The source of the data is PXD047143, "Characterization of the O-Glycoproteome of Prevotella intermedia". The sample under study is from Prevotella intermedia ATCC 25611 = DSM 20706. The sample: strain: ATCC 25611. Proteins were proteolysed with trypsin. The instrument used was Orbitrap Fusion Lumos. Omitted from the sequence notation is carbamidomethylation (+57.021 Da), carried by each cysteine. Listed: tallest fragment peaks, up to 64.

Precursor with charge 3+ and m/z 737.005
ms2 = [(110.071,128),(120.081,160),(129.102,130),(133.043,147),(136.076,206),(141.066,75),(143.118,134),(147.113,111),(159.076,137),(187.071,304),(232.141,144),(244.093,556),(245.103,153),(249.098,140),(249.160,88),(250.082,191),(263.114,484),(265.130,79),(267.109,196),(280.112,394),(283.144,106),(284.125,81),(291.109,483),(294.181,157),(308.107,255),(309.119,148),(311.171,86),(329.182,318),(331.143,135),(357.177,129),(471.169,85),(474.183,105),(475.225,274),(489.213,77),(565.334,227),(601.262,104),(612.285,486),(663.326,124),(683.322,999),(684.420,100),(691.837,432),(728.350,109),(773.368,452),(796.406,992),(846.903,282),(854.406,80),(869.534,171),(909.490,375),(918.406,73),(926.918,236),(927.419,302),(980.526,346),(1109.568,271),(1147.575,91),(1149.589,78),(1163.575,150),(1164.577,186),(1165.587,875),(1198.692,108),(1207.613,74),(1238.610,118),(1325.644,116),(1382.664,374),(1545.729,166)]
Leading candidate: GEGLCFYGSEEAIIAHNEGR (99%)
Mods: only the fixed ones; Formula: C94H141N27O33S; Intensity explained: 64%; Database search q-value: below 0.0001; From protein: DNA-directed RNA polymerase subunit beta' (rpoC, A0A2G9IHY2); Position in protein: 545-564; Taxon: Prevotella intermedia; Residues whose order the peaks leave open: G1-E2, N17-E18, G19-R20
Assigned peaks: 232.14 [y2]; 475.23 [y4]; 612.29 [y5]; 683.32 [y6]; 796.41 [y7]; 909.49 [y8]; 980.53 [y9]; 1109.57 [y10]; 1238.61 [y11]; 1325.64 [y12]; 663.33 [y12(2+)]; 1382.66 [y13]; 691.84 [y13(2+)]; 1545.73 [y14]; 773.37 [y14(2+)]; 846.90 [y15(2+)]; 926.92 [y16(2+)]; 187.07 [b2]; 244.09 [b3]; 357.18 [b4]; 918.41 [y16-17(2+)]; 159.08 [a2]; 329.18 [a4]; 280.11 [CF-28 internal]; 308.11 [CF internal]; 331.14 [GLC internal]; 471.17 [CFY internal]; 110.07 [Imm-H]; 120.08 [Imm-F]; 133.04 [Imm-C(cam)]; 136.08 [Imm-Y]; 927.42 [y16(2+) M+1]